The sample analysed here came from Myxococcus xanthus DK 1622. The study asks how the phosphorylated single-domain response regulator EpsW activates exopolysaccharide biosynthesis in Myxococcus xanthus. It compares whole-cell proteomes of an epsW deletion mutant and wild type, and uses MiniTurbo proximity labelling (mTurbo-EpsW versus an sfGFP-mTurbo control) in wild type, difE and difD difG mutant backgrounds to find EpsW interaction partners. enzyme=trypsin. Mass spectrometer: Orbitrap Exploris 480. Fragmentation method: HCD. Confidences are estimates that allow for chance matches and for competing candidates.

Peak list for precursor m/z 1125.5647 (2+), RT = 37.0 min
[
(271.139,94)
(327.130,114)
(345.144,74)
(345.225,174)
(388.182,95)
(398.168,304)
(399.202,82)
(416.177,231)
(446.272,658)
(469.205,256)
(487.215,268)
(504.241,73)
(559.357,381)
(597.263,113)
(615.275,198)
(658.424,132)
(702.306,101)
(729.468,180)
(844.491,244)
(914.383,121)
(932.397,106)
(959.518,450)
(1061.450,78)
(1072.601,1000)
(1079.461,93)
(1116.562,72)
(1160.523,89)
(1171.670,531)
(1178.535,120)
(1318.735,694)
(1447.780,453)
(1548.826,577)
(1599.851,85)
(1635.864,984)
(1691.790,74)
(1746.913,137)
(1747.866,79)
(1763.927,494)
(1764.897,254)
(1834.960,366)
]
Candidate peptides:
#1 SEAGAAQSTEFVLDDAVITLGR | 0.99
Modified residues: none; Formula: C96H156N26O36; Theoretical neutral mass: 2249.1176 Da; Precursor error: -1.2 ppm; Bond coverage: 16 of 21; Source protein: FHA domain protein (MXAN_2464, Q1D9I9); Position in protein: 11-32; Precursor neutral mass: 2249.115 Da; Order not shown by the fragments: S1-G4, L20-R22
Peak labels: {"345.225": "y3", "446.272": "y4", "559.357": "y5", "658.424": "y6", "729.468": "y7", "844.491": "y8", "959.518": "y9", "1072.601": "y10", "1171.670": "y11", "1318.735": "y12", "1447.780": "y13", "1548.826": "y14", "1635.864": "y15", "1763.927": "y16", "1834.960": "y17", "345.144": "b4", "416.177": "b5", "487.215": "b6", "615.275": "b7", "702.306": "b8", "932.397": "b10", "1079.461": "b11", "1178.535": "b12", "1691.790": "b17", "327.130": "b4-H2O", "398.168": "b5-H2O", "469.205": "b6-H2O", "597.263": "b7-H2O", "914.383": "b10-H2O", "1061.450": "b11-H2O", "1160.523": "b12-H2O", "388.182": "a5", "1116.562": "precursor-H2O^2", "271.139": "internal AAQ"}